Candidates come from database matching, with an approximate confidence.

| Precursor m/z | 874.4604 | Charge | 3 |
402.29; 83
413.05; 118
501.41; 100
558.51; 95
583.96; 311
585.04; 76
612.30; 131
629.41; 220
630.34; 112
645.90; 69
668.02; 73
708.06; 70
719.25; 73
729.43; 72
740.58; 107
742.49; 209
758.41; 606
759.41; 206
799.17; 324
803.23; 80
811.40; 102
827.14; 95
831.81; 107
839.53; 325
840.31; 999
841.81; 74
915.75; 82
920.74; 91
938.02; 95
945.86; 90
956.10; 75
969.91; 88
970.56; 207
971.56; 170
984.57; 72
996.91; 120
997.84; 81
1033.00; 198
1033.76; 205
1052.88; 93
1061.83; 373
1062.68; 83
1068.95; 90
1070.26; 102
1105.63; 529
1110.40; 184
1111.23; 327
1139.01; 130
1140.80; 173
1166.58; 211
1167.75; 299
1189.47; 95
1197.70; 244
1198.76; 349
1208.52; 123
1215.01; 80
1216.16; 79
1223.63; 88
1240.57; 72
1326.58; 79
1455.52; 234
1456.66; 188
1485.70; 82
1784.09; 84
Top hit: (cam)-AVNASGPGKPSDTSEPVLVEARPGTK (more likely than not)
Precursor neutral mass: 2620.359 Da
Ion assignments: y4 402.29, b4 413.05, y5 558.51, y11++ 583.96, y6-NH3 612.30, y6 629.41, y6 13C 630.34, y21+++ 708.06, b15-H2O++ 719.25, y14++ 742.49, y7 758.41, y7 13C 759.41, a9 811.40, y25+++ 831.81, b9 839.53, y18++ 956.10, y9 970.56, y19++ 984.57, b20++ 996.91, y20++ or b21++ 1033.00, y21++ 1061.83, b22++ or a12 1110.40, y23++ 1140.80, y11 1166.58, y24++ 1197.70, b14 1326.58, b15 1455.52, b15 13C 1456.66

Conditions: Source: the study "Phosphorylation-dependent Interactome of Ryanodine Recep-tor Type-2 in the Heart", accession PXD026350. This sample is of Mus musculus origin. The study maps proteins that bind the cardiac ryanodine receptor RyR2 in mouse ventricles and asks how phosphorylation at serine 2814 changes these interactions. Wild-type ventricular lysates were pulled down with anti-RyR2 antibody, IgG isotype control or beads only. Parallel anti-RyR2 pull-downs were done from wild-type, S2814A (non-phosphorylatable) and S2814D (phosphomimetic) knock-in mice. Experimental condition: material: heart ventricle lysate. Enzyme: trypsin. Instrument: LTQ Orbitrap Discovery; fragmentation: CID. Low-resolution MS/MS; allow 0.5 m/z on fragment masses.